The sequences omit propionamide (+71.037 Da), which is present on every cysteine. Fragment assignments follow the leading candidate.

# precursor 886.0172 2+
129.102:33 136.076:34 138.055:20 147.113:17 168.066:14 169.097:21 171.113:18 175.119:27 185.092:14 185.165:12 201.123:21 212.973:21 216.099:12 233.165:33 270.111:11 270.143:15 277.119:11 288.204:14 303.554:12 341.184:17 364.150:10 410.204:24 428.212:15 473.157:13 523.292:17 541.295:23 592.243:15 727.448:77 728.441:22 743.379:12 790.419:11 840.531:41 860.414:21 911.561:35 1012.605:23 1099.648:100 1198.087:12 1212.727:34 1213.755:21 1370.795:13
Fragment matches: 175.12 is y1, 201.12 is b2, 288.20 is y2, 541.30 is b6-H2O, 727.45 is y6, 840.53 is y7, 911.56 is y8, 1012.61 is y9, 1099.65 is y10, 1212.73 is y11, 1370.80 is y13
Call: LSLSSAISTALPLTQLR (firm, 99%)
PTMs: none | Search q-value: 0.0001 | Organism: Bos taurus | Neutral mass: 1770.020 Da | Residues the ladder does not order: L1-S2, L3-S4, S5-A6, P12-Q15

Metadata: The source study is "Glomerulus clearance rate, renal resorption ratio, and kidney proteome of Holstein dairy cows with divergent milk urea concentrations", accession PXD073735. Taxon: Bos taurus. Digest: trypsin. Mass spectrometer used: Q Exactive HF.